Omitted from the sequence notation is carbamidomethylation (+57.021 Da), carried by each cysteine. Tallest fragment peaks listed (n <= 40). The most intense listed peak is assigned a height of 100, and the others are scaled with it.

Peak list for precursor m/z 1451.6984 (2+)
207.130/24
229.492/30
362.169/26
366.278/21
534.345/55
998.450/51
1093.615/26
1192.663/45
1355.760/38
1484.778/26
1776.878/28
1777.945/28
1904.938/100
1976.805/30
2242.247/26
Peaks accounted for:
362.169  internal PTY
534.345  b(5)
998.450  y(8)
1093.615  b(10)
1192.663  b(11)
1355.760  b(12)
1484.778  b(13)
1776.878  b(15)
1904.938  b(16)
Top hit: IGLHLPDLSFVYEEYQPTYVNEEF, good, 90%
Molecular formula: C137H192N28O42; Calculated monoisotopic mass: 2901.3749 Da

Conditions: Sample conditions: organism: Plasmodium falciparum; strain: NF54; extract: streptavidin pull-down of biotinylated proteins; method: nanoLC-MS/MS Orbitrap Exploris 480 DDA positive mode. The protease used was trypsin. Fragmentation type: HCD.